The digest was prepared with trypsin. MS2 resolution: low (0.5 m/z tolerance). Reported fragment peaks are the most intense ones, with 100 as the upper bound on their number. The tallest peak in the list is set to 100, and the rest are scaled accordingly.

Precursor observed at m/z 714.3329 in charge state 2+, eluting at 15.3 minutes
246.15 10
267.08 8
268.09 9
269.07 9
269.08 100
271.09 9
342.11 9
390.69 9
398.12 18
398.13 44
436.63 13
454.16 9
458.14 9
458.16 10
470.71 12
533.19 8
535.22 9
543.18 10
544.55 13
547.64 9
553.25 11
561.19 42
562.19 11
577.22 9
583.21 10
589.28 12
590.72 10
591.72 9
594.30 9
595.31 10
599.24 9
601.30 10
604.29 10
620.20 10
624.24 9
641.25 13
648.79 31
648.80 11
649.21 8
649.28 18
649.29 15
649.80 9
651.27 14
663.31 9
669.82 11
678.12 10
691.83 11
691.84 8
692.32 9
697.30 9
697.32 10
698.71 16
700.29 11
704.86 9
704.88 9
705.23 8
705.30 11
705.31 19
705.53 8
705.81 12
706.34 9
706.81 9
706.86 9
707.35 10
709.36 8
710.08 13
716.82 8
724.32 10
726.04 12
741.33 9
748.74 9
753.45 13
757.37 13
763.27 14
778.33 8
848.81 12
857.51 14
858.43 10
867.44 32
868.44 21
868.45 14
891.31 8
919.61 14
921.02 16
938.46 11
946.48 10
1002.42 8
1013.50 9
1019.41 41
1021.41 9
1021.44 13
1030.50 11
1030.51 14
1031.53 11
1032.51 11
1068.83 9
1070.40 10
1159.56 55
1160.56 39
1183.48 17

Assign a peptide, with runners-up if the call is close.
MHEYSGSNLYVK (confidence 99%)

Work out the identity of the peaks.
b2 269.08 | y10 1159.56 | b3 398.13 | b4 561.19 | b9 1019.41 | y10 isotope 1160.56 | y8 867.44 | y11++ 648.79 | y8 isotope 868.44 | y9 1030.51 | b4 isotope 562.19 | y9 isotope 1031.53 | a5 620.20 | y2 246.15 | b4-H2O 543.18 | y9-NH3 1013.50 | a4 533.19 | parent-H2O++ 705.53 | b9-NH3 1002.42 | b6 705.23

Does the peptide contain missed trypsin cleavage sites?
None.

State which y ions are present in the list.
y2, y8, y9, y10 and y11.

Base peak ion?
m/z 269.08 represents b2, namely the first 2 residues (MH), charge 1+.

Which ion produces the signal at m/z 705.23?
That peak, m/z 705.23, is b6: the first 6 residues (MHEYSG), charge 1+.